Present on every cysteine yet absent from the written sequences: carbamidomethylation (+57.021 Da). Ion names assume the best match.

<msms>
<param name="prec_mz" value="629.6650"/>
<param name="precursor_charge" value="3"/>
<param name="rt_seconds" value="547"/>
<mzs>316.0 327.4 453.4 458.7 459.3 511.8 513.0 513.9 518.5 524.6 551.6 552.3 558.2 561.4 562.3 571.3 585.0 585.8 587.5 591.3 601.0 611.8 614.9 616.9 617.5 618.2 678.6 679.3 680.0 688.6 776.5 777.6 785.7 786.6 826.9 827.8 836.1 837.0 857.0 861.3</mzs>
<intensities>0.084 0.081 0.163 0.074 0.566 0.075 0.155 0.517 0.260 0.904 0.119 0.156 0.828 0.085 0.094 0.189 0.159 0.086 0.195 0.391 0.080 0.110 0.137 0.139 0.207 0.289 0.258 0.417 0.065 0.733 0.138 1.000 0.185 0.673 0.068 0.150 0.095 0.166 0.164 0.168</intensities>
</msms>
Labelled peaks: 459.3 y3 +KRR, 327.4 y5 2+ +PP, 513.9 y8 2+ +GCR, 571.3 y9 2+ +N[Deamidated], 688.6 y11 2+ +PH, 786.6 y13 2+ +PV, 524.6 y13 3+, 837.0 y14 2+ +T, 316.0 b3 +DVT, 861.3 b8, 618.2 b11 2+ +GCR, 857.0 b15 2+, 591.3 y15 3+ or b6-H2O
Best match: DVTPVPHN[Deamidated]GCRPPKRR 98%
Mods: deamidation on N8; Monoisotopic mass: 1885.9693 Da; Precursor mass error: +2.0 ppm; Explained intensity: 47%; Measured neutral mass: 1885.973 Da

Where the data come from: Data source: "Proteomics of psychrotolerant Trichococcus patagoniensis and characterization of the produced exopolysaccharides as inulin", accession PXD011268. This one is from Trichococcus patagoniensis. Conditions of this sample: strain: DSM 18806T; material: cells; treatment: growth at 0 °C; extract: French press lysate, in-gel tryptic digest; fraction: gel slice d. Cleavage enzyme: trypsin. Setup: LTQ Orbitrap, CID. The fragment scans are low resolution (about ±0.5 m/z).